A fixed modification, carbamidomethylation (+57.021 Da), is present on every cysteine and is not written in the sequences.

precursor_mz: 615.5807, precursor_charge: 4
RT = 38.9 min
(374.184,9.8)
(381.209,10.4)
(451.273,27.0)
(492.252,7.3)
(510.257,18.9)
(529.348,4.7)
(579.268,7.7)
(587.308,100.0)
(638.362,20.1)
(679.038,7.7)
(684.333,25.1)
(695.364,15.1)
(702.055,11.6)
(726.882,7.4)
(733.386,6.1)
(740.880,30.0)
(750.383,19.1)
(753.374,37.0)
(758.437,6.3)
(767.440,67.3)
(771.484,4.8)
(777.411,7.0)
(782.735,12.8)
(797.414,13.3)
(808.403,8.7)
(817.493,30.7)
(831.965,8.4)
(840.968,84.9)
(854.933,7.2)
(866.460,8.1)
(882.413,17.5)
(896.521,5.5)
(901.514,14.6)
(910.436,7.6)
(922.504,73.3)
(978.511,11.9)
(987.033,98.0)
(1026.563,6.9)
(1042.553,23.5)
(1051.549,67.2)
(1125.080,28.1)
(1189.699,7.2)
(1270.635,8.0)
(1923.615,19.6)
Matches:
1. LPFEEYFSTRPLLIDKESFK (0.99)
PTMs: none | Chemical formula: C117H175N25O33 | Calculated mass: 2458.2784 Da | Precursor mass error: +6.2 ppm | Intensity explained: 78% | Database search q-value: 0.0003
Labelled peaks:
381.209	y3
492.252	y4-18
510.257	y4
587.308	y19(4+)
638.362	y5
684.333	b11(2+)
740.880	b12(2+)
750.383	y18(3+)
753.374	y6
758.437	y13-18(2+)
767.440	y13(2+)
782.735	y19(3+)
797.414	b13(2+)
831.965	y14-18(2+)
840.968	y14(2+)
866.460	y7
922.504	y15(2+)
978.511	y16-17(2+)
987.033	y16(2+)
1042.553	y17-18(2+)
1051.549	y17(2+)
1125.080	y18(2+)
1189.699	y10
1270.635	b10

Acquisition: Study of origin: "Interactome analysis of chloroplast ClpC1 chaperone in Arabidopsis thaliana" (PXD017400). The origin of the sample is Arabidopsis thaliana. Proteins were subjected to digestion with trypsin. The mass spectrometer was Q Exactive.